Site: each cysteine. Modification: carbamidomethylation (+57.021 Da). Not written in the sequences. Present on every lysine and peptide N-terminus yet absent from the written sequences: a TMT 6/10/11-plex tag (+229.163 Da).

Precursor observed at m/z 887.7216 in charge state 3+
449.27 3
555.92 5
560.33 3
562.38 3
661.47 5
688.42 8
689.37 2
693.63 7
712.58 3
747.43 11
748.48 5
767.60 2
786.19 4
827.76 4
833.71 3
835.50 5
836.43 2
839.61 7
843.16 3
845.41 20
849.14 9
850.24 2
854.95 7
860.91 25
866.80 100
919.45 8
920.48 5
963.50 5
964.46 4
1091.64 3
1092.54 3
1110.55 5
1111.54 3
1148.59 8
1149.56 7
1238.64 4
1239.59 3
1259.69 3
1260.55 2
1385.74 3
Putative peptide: MQAQM[+31.9898]QMQM[+15.9949]QGGDGDGGALGHHV (60%) / MQAQMQM[+31.9898]QM[+15.9949]QGGDGDGGALGHHV (25%) / other (15%)
Source protein: Septin-2 (SEPTIN2, Q15019) | Position in protein: 339-361 | Organism: Homo sapiens | Neutral mass: 2660.143 Da
Marked peaks (top candidate):
449.27 3 y4
555.92 5 ?
560.33 3 b3
562.38 3 y5
661.47 5 ?
688.42 8 b4
689.37 2 b4 isotope
693.63 7 ?
712.58 3 y15^2+
747.43 11 y8
748.48 5 y8 isotope
767.60 2 ?
786.19 4 ?
827.76 4 ?
833.71 3 ?
835.50 5 ?
836.43 2 ?
839.61 7 ?
843.16 3 ?
845.41 20 y9-NH3
849.14 9 b22^3+
850.24 2 ?
854.95 7 ?
860.91 25 ?
866.80 100 ?
919.45 8 y10
920.48 5 y10 isotope
963.50 5 ?
964.46 4 ?
1091.64 3 y12
1092.54 3 ?
1110.55 5 b7
1111.54 3 b7 isotope
1148.59 8 y13
1149.56 7 y13 isotope
1238.64 4 b8
1239.59 3 b8 isotope
1259.69 3 ?
1260.55 2 ?
1385.74 3 b9

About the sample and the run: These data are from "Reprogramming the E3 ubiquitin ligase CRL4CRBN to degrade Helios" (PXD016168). The biological material was derived from Homo sapiens. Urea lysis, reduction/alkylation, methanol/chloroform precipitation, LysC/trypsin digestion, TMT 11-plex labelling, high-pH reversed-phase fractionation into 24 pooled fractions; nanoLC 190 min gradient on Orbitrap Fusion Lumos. Conditions of this sample: run type: fraction series; strain: Jurkat; material: cells; health: T-cell acute lymphoblastic leukemia cell line; time: 4 hours; tmt channels: vehicle (DMSO) x3, ALV1 1 µM, ALV2 1 µM; fraction: 23. The proteins had been digested by trypsin. Instrument = Orbitrap Fusion Lumos; fragmentation = CID. Expect fragment mass errors of up to 0.5 m/z.